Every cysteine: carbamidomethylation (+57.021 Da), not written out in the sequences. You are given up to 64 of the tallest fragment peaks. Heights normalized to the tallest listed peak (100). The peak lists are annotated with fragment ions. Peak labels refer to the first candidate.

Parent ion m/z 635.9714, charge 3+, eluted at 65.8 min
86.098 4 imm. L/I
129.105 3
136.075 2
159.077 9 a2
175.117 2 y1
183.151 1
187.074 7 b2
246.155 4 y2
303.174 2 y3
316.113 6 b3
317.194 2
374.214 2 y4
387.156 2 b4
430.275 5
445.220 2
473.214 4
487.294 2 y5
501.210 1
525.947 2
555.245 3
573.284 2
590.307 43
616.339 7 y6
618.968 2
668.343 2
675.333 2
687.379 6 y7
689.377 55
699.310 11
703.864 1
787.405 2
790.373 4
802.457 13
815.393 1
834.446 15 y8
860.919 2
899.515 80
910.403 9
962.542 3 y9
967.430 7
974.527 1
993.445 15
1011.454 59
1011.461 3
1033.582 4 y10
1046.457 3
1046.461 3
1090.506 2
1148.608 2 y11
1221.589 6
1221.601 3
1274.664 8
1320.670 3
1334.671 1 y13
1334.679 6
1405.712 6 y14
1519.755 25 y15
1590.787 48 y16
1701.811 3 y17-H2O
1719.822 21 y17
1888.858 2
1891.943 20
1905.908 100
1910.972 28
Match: DAEANADADAKFAELAGAR - confident
Mods: none
Formula: C79H124N24O31
Theoretical neutral mass: 1904.8864 Da
Error: +3.1 ppm
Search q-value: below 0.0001
Organism: Pseudomonas fluorescens
Neutral mass: 1904.892 Da
Order not fixed by the main ion series: D1-A2, D7-A8

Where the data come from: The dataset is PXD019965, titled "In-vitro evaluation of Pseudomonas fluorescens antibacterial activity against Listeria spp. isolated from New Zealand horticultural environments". Sample origin: Pseudomonas fluorescens. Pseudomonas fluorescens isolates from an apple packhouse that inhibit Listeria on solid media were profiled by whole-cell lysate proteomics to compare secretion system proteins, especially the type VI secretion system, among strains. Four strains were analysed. Cultures grown 24 h in BHI broth, pelleted; whole-cell lysates urea-denatured, cysteines alkylated with iodoacetamide, trypsin digested; nanoLC-MS/MS on TripleTOF 6600 with information-dependent acquisition, ProteinPilot search against UniProt P. fluorescens. Recorded for this sample: material: cells; medium: BHI broth; time: 24 h growth; extract: whole-cell lysate, tryptic digest. The peptides result from digestion with trypsin. The instrument used was TripleTOF 6600.